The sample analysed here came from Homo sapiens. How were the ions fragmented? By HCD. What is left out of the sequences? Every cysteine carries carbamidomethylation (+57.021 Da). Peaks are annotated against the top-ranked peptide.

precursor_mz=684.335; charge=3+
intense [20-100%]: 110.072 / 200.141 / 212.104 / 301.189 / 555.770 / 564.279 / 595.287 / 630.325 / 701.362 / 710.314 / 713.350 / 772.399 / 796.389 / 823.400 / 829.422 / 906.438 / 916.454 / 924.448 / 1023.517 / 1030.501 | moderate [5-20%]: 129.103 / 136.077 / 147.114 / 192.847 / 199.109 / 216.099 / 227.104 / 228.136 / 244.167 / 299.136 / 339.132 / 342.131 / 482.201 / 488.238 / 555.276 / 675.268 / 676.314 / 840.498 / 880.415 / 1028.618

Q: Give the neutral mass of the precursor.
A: Taking the proton mass 1.00728 off the m/z and then multiplying by 3 gives 2049.983 Da.

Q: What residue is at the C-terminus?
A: The residue is lysine (K).

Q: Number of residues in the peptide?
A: Length: 22 residues.

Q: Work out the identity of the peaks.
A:
701.362: y8
630.325: y7
924.448: b9
212.104: PN internal
906.438: b9-H2O
829.422: y10
916.454: y11
823.400: b8
710.314: b7
772.399: y9
564.279: y13++
301.189: y3
1030.501: y12
555.770: y13-NH3++
595.287: b6
110.072: imm(H)
147.114: y1
299.136: PNS internal
555.276: y13-H2O++
129.103: y1-H2O
482.201: b5
199.109: TP internal
244.167: y2
216.099: SGA internal

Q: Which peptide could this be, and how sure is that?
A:
  SEGAHLDITPNSGAAGNSAGPK	firm

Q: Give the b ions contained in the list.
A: b5, b6, b7, b8 and b9.

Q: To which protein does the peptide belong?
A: Protein NDRG1 (NDRG1, Q92597), residues 367 to 388.